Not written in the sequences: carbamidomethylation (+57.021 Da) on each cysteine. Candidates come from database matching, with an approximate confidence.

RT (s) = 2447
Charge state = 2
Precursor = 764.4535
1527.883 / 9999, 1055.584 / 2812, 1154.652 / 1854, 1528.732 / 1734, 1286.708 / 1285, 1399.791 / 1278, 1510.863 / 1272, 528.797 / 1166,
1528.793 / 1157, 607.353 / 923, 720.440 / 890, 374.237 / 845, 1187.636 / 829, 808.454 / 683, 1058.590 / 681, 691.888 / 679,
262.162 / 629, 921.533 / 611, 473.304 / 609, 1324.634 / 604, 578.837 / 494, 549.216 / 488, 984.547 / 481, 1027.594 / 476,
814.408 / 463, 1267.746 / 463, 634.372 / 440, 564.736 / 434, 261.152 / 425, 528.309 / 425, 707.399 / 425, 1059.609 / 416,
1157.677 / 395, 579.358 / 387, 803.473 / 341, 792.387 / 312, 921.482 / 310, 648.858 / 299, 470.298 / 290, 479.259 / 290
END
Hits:
* KLVEHLTYAVLNK [0.90]
PTMs: none
Elemental formula: C71H118N18O19
Theoretical neutral mass: 1526.8821 Da
Mass error: +6.8 ppm
Share of listed intensity explained: 73%
Bonds covered: 11 of 12
Protein: Complement C3-like (LOC113065133, A0A6P6M5W1)
Protein positions: 487-499
Neutral mass: 1526.892 Da
Order taken from the database: N12-K13
Labelled peaks: y2 +NK 261.152; y3 +L 374.237; y4 +V 473.304; y6 +YA 707.399; y7 +T 808.454; y8 +L 921.533; y9 +H 1058.590; y10 +E 1187.636; y11 +V 1286.708; y12 +L 1399.791; b4 470.298; b5 +H 607.353; b6 +L 720.440; b8 +TY 984.547; b9 +A 1055.584; b10 +V 1154.652; b11 +L 1267.746; b11++ 634.372; y12-NH3++ 691.888; b7-H2O 803.473; a5 579.358; a9 1027.594; prec 1527.883; internal LVEH 479.259

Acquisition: Proteolysis: trypsin. MS instrument: timsTOF Pro.